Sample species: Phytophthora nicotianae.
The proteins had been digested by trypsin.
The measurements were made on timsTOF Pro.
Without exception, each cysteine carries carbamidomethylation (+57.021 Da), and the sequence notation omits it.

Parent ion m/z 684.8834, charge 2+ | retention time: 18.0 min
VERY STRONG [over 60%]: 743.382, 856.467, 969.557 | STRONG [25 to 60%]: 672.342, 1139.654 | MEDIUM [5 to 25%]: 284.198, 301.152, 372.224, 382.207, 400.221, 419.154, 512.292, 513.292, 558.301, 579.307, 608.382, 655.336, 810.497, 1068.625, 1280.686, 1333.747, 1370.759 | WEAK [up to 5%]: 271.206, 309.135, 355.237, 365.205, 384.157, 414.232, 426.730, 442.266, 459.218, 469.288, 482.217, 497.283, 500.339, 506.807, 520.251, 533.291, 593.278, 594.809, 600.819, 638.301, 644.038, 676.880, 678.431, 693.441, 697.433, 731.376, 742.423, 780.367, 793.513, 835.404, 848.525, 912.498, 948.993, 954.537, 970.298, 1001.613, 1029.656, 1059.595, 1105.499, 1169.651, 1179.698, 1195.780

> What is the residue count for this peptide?
Residues: 13.

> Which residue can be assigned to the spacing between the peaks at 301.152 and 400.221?
It works out to 99.069, which fits valine (V) (residue mass 99.068).

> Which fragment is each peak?
558.301	y5
672.342	y6 +N
743.382	y7 +A
856.467	y8 +I
969.557	y9 +L
1068.625	y10 +V
1139.654	y11 +A
301.152	b3 +TQA
400.221	b4 +V
697.433	b7 +LIA
382.207	b4-H2O
608.382	b6-H2O
372.224	a4
284.198	int AVL

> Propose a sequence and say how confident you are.
TQAVLIANPQSAR, probability 0.99

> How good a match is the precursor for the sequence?
The theoretical value, m/z 684.8833, yields a relative error of +0.1 ppm.

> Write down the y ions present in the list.
y5, y6, y7, y8, y9, y10 and y11.